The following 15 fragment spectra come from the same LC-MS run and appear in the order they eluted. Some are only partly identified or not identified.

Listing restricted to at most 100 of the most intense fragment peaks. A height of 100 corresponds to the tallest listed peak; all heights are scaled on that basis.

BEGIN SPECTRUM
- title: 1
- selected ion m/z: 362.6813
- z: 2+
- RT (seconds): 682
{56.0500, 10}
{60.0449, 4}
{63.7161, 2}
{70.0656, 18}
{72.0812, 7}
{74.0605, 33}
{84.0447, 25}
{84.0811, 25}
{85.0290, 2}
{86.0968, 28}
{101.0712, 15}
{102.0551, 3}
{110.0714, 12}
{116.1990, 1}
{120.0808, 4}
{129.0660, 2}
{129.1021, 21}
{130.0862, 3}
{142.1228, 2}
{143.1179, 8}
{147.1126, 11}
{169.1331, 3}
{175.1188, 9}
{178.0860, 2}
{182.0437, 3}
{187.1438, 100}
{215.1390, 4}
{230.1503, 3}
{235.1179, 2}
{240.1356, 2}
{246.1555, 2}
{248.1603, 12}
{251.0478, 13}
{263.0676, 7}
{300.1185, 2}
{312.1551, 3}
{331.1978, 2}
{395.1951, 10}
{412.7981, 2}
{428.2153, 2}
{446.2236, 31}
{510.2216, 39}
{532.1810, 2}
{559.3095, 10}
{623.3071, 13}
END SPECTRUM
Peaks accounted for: none
Putative peptide: unknown

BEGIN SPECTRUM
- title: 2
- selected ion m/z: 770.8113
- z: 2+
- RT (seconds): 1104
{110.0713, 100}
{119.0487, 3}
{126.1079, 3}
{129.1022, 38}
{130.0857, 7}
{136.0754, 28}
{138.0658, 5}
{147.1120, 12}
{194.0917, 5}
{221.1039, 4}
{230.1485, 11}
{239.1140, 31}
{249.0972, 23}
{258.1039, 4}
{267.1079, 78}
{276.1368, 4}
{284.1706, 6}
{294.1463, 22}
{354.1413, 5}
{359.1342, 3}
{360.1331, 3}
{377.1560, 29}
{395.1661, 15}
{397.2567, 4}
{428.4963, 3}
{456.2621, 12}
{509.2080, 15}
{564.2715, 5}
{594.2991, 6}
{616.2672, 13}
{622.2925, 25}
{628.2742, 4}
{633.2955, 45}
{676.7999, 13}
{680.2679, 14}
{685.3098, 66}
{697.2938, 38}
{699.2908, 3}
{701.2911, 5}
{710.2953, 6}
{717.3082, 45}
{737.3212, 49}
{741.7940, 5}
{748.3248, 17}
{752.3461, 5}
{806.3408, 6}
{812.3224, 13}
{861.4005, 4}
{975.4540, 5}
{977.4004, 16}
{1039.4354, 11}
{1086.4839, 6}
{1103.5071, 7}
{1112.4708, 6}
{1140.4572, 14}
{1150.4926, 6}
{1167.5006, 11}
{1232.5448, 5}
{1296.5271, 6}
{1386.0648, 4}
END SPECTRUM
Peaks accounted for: none
Putative peptide: not identified

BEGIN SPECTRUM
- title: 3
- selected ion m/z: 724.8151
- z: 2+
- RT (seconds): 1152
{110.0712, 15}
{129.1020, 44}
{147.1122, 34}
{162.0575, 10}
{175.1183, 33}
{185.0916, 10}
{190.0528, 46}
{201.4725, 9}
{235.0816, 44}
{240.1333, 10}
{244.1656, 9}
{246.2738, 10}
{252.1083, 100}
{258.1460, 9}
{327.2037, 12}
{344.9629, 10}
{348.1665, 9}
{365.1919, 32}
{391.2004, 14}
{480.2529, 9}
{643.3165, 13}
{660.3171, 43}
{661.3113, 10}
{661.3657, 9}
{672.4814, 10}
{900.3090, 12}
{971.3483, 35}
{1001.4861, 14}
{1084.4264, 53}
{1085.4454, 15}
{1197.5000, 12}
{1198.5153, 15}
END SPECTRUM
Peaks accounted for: {"y1+": 147.1122, "y8+": 900.3090, "y9+": 971.3483, "y10+": 1084.4264, "y11+": 1197.5000, "b2+": 252.1083, "b3+": 365.1919, "y1-H2O+": 129.1020, "b2-NH3+": 235.0816, "b3-NH3+": 348.1665, "imm(H)": 110.0712}
Putative peptide: NHILASC[+57.0215]C[+57.0215]SDSGK - good

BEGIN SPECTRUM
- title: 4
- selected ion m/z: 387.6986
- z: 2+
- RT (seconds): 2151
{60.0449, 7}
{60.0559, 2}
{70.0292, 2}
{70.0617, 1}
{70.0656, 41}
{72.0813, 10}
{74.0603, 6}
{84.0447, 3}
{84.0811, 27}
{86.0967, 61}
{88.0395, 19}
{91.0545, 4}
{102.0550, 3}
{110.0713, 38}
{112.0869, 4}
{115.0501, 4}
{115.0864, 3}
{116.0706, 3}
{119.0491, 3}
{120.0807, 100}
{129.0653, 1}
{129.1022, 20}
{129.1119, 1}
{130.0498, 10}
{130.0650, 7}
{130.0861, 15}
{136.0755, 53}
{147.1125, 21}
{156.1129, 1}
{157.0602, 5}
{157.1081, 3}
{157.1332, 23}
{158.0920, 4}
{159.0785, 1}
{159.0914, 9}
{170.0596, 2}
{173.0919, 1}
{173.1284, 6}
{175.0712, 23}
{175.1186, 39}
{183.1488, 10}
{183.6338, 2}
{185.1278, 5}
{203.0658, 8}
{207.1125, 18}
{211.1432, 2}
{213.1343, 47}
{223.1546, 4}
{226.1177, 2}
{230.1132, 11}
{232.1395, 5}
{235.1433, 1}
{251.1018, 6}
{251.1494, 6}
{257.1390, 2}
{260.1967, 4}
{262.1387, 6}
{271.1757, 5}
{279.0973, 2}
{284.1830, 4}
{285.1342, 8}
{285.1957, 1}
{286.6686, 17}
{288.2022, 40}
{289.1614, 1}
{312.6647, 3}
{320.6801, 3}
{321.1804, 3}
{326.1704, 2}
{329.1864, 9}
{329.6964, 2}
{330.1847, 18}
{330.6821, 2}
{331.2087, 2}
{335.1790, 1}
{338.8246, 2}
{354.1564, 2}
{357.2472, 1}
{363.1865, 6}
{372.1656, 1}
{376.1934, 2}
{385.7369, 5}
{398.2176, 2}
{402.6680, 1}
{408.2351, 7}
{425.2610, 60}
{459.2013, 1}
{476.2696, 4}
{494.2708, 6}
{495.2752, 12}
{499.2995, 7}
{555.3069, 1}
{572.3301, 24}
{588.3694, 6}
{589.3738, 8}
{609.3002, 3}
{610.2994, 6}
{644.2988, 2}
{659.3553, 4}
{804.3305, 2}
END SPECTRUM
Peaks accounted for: none
Putative peptide: no reliable match

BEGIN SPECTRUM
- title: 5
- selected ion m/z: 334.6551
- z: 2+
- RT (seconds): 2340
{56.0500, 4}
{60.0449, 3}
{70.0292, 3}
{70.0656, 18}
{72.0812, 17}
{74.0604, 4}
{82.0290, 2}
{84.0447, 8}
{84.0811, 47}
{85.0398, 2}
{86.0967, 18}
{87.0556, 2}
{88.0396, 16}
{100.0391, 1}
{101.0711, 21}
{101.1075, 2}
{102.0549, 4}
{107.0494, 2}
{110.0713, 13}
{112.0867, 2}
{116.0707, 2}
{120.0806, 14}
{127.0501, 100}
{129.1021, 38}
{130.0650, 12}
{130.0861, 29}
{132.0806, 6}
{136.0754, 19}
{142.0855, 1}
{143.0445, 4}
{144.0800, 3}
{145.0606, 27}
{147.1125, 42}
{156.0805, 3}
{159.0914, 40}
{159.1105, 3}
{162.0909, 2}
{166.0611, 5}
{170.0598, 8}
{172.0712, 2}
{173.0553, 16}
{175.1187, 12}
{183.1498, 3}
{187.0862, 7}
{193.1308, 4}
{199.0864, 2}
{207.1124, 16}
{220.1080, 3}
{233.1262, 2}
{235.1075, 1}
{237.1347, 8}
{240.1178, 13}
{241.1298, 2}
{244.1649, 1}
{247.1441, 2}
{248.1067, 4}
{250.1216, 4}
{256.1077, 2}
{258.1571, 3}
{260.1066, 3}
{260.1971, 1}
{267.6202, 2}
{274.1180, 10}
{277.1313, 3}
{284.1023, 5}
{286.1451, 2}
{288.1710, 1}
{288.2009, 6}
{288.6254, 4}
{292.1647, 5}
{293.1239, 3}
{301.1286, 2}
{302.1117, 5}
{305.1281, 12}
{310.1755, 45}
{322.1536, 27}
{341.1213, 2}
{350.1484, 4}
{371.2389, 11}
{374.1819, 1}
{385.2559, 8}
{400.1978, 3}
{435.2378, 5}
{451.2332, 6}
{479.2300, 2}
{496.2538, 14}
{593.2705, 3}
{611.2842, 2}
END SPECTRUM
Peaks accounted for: none
Putative peptide: no reliable match

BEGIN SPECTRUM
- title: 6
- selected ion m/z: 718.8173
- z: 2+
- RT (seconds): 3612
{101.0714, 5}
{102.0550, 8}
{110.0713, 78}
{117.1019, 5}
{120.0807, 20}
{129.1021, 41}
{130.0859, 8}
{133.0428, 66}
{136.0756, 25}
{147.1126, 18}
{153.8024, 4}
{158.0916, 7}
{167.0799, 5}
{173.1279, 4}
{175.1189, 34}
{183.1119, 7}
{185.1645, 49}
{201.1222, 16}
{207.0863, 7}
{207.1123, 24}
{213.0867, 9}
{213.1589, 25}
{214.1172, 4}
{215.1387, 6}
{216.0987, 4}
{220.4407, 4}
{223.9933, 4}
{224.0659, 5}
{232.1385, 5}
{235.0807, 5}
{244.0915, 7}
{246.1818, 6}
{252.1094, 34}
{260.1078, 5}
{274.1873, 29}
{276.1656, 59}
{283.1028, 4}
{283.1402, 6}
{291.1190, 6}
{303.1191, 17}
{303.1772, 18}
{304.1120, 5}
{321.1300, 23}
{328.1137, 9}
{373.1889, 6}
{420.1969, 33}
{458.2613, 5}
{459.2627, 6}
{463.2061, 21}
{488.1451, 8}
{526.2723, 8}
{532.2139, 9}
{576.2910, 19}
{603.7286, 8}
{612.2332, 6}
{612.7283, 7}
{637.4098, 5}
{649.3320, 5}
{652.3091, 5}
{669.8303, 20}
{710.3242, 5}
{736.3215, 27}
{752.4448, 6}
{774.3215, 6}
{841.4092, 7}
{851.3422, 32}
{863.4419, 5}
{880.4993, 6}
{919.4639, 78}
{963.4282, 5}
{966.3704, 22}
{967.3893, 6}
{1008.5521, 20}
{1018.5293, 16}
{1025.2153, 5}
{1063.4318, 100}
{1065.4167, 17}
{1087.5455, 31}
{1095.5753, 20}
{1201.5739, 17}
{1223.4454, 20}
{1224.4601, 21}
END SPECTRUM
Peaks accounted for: none
Putative peptide: no peptide assigned

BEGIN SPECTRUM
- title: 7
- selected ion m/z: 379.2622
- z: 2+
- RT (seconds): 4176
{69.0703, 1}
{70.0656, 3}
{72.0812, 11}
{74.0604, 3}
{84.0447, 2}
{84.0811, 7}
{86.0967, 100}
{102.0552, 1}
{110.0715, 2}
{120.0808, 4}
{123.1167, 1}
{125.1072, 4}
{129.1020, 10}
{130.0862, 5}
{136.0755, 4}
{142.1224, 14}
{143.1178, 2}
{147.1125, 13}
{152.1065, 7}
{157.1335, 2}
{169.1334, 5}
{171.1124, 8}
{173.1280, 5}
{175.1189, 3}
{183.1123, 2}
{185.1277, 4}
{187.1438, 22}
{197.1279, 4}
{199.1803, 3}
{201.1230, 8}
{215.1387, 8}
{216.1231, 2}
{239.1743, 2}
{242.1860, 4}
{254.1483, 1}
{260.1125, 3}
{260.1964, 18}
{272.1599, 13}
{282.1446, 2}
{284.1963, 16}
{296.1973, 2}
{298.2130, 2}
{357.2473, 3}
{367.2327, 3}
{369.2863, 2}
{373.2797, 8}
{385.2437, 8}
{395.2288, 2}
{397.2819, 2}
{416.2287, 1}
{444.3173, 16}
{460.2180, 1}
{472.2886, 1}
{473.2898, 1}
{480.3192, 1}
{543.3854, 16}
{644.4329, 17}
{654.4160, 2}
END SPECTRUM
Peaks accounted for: {"y1+": 147.1125, "y2+": 260.1964, "y3+": 373.2797, "y4+": 444.3173, "y5+": 543.3854, "y6+": 644.4329, "b2+": 215.1387, "b4+": 385.2437, "y1-H2O+": 129.1020, "y1-NH3+": 130.0862, "y2-H2O+": 242.1860, "b2-H2O+": 197.1279, "b3-H2O+": 296.1973, "b4-H2O+": 367.2327, "b5-H2O+": 480.3192, "a2+": 187.1438, "a4+": 357.2473, "int. VA-CO": 143.1178, "int. AL-CO": 157.1335, "int. VA": 171.1124, "int. TV-CO": 173.1280, "int. TV-H2O": 183.1123, "int. AL": 185.1277, "int. TV": 201.1230, "int. TVA-H2O": 254.1483, "int. TVA": 272.1599, "int. VAL": 284.1963, "int. ALL": 298.2130, "int. VALL": 397.2819, "imm(V)": 72.0812, "imm(T)": 74.0604, "imm(K-NH3)": 84.0811, "imm(L/I)": 86.0967}
Putative peptide: LTVALLK - good

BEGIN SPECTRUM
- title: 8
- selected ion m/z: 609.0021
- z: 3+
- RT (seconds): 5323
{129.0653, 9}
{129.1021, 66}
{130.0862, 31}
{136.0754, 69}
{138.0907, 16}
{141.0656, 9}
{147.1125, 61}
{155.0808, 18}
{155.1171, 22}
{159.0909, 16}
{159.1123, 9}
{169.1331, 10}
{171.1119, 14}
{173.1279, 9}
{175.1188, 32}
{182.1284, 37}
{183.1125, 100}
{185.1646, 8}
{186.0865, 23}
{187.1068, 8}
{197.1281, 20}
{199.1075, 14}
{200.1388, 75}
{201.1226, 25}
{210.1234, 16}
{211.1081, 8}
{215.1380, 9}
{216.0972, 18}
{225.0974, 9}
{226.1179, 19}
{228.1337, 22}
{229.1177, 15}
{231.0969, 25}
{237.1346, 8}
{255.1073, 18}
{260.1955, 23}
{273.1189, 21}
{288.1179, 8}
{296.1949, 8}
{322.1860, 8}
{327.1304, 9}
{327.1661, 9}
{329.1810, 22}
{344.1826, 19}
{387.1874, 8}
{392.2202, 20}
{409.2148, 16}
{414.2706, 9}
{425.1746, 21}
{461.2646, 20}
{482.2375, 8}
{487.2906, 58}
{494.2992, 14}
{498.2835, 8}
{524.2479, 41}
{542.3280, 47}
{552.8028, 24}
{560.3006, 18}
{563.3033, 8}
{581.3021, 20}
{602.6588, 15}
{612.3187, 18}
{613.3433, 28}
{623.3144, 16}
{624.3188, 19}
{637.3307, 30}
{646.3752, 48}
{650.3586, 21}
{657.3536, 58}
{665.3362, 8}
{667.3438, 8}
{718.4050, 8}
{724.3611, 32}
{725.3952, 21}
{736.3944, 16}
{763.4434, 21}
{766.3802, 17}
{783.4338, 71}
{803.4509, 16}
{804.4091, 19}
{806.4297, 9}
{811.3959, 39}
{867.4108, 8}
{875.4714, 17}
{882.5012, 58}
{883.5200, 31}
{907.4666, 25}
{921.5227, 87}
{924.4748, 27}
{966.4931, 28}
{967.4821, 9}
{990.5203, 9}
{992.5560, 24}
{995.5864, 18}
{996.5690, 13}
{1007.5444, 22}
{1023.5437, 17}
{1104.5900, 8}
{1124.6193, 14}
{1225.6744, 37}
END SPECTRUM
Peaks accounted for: none
Putative peptide: no reliable match

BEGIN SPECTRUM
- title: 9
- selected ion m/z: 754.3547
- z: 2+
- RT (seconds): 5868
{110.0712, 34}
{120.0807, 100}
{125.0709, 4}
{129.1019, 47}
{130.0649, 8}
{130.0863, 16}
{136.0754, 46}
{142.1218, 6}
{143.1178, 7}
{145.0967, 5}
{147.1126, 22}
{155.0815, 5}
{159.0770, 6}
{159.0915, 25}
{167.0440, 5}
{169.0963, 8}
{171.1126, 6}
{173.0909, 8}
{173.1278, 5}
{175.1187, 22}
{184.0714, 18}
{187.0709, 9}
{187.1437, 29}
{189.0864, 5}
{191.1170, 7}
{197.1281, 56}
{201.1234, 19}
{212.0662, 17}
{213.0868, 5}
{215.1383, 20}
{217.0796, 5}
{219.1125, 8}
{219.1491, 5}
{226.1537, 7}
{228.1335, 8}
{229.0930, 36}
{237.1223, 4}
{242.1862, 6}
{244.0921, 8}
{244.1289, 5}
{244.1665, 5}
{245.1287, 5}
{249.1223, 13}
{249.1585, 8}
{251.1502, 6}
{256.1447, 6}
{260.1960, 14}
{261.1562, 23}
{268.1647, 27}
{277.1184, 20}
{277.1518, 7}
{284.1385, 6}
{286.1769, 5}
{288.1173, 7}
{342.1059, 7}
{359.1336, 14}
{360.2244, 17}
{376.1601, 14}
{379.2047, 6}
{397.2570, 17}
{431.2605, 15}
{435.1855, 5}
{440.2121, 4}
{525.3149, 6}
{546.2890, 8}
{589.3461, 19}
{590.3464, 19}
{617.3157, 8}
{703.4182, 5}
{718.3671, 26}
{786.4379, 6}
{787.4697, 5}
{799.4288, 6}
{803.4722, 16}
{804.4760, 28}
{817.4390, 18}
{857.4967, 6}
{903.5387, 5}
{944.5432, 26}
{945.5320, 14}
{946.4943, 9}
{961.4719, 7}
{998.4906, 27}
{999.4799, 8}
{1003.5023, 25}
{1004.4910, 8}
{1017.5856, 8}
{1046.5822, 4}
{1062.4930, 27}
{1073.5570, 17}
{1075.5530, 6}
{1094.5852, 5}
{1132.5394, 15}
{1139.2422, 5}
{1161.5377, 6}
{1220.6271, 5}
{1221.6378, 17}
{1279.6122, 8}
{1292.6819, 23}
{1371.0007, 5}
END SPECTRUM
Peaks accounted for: none
Putative peptide: none found

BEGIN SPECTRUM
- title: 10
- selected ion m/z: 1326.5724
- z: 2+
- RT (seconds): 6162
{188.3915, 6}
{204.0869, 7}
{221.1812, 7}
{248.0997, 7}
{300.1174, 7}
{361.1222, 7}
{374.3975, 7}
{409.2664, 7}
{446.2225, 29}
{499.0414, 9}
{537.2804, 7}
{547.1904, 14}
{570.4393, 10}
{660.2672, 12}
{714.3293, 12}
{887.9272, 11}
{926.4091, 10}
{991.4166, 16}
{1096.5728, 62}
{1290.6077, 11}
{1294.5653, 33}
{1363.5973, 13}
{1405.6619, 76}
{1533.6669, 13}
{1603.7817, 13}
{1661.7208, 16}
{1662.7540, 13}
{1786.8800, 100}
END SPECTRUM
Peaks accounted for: none
Putative peptide: unidentified

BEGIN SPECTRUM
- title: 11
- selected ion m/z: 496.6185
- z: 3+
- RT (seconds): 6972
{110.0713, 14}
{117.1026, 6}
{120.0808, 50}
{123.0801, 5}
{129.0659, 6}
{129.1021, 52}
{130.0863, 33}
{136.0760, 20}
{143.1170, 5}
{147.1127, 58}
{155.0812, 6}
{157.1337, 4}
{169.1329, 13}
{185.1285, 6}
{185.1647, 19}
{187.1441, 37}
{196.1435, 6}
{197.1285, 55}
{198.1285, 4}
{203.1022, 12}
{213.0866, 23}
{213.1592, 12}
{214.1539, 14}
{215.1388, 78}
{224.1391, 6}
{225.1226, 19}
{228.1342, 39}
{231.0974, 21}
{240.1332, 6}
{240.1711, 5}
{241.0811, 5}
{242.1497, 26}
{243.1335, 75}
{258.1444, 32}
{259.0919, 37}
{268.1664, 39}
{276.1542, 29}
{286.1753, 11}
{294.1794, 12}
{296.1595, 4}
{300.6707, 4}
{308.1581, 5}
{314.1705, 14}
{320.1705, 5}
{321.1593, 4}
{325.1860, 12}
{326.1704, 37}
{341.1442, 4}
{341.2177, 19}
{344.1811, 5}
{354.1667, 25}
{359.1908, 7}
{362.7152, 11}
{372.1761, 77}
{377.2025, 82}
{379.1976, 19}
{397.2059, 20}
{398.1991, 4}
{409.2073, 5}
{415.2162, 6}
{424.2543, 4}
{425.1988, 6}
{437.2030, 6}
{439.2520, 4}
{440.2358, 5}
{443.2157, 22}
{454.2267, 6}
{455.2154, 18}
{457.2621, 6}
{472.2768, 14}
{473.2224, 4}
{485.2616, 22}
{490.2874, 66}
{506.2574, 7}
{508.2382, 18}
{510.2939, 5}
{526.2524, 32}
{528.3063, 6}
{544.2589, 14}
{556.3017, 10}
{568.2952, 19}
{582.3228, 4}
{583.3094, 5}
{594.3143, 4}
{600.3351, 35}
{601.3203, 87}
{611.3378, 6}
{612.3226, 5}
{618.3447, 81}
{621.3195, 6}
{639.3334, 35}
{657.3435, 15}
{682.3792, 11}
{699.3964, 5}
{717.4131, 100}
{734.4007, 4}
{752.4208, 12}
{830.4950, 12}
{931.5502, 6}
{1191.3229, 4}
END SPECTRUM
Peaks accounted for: none
Putative peptide: unassigned

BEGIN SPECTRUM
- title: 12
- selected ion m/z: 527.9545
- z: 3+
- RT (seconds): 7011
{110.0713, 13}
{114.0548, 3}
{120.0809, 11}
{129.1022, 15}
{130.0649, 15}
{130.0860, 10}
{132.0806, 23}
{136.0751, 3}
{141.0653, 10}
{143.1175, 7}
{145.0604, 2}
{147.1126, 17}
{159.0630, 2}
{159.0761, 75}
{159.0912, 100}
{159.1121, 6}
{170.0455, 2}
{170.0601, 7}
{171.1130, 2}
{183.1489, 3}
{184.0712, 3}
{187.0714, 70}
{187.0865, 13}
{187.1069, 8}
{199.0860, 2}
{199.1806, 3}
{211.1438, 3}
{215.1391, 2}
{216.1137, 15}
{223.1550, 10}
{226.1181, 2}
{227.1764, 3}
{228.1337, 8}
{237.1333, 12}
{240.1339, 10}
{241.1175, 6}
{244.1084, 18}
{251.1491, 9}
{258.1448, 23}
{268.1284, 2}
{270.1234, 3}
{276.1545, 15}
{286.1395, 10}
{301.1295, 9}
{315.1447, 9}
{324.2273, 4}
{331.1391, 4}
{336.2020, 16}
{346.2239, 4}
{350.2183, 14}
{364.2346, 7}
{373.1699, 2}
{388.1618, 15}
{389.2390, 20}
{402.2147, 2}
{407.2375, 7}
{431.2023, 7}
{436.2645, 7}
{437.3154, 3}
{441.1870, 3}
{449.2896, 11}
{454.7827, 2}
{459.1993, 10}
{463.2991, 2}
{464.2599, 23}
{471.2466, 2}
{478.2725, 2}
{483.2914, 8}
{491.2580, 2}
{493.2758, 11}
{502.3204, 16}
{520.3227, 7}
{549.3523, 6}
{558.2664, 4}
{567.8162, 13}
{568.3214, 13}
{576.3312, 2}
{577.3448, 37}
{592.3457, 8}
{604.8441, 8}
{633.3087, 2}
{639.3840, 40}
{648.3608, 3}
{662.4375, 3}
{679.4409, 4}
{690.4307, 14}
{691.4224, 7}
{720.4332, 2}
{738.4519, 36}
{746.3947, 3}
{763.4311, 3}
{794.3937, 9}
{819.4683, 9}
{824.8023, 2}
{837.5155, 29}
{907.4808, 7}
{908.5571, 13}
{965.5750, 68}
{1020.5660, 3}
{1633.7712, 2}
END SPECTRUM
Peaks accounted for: none
Putative peptide: not identified
A peptide near this m/z would explain some peaks: DAVSGWGAVVHIIEK [z=3] - y1+ 147.1126, b2+ 187.0714, y2+ 276.1545, b3+ 286.1395, b4+ 373.1699, y3+ 389.2390, y4+ 502.3204, y5+ 639.3840, y6+ 738.4519, y7+ 837.5155, y8+ 908.5571, y9+ 965.5750

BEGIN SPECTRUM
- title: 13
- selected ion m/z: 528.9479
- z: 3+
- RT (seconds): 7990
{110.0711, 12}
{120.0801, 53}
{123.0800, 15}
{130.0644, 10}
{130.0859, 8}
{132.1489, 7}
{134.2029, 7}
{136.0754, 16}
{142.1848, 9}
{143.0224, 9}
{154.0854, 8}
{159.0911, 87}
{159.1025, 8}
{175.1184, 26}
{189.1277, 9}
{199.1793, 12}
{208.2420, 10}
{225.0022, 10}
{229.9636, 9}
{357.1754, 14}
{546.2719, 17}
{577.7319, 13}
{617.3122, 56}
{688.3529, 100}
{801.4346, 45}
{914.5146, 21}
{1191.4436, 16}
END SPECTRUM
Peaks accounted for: {"y1+": 175.1184, "y4+": 546.2719, "y5+": 617.3122, "y6+": 688.3529, "y7+": 801.4346, "y8+": 914.5146, "int. NEL": 357.1754, "imm(H)": 110.0711, "imm(F)": 120.0801, "imm(W)": 159.0911}
Putative peptide: AGWNELLIAAFSHR - good

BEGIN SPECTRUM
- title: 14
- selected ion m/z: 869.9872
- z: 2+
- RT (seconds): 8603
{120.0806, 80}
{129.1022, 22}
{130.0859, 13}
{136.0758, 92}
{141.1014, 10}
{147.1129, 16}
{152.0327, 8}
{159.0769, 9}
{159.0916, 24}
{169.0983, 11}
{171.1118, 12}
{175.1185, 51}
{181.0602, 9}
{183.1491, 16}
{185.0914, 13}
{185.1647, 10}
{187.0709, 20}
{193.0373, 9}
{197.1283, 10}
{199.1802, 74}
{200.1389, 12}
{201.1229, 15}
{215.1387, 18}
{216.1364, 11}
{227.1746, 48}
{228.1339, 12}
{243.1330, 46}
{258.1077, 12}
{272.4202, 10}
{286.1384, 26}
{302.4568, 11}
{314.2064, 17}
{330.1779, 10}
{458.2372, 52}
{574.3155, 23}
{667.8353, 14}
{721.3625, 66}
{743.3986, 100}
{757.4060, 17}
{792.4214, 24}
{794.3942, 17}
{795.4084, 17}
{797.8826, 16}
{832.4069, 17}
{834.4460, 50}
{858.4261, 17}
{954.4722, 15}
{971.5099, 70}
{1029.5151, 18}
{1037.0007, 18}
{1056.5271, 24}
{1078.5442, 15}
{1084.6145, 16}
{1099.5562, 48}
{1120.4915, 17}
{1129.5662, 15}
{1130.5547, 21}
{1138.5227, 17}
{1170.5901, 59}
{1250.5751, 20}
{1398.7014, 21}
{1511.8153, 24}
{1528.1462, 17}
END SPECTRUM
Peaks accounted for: none
Putative peptide: not identified

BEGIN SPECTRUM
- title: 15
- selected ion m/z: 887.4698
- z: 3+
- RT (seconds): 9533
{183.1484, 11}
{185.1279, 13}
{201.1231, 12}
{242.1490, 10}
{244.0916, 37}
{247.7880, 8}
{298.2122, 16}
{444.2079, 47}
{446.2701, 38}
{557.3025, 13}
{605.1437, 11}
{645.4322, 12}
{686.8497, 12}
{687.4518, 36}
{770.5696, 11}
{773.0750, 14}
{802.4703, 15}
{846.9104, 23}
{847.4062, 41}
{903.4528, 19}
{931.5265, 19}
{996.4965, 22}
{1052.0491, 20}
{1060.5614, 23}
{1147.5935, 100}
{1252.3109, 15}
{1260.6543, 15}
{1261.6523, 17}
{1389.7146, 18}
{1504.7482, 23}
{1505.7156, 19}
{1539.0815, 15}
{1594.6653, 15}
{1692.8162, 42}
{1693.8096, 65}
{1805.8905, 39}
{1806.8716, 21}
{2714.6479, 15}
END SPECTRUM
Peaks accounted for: none
Putative peptide: no reliable match
A peptide near this m/z would explain some peaks: SLQDIIAILGMDELSEEDKLTVAR [z=3] - b2+ 201.1231, b4+ 444.2079, y4+ 446.2701, y6+ 687.4518, y8+ 931.5265, y9+ 1060.5614, y10+ 1147.5935, y12+ 1389.7146, y13+ 1504.7482, y15+ 1692.8162, y16+ 1805.8905

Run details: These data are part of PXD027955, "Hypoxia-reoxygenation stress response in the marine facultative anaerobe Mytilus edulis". In terms of species, the sample is from Mytilus edulis. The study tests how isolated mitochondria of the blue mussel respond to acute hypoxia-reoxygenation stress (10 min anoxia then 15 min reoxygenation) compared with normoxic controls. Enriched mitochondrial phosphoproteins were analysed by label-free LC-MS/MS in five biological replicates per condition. Protease used: trypsin. The peptides were measured on Q Exactive.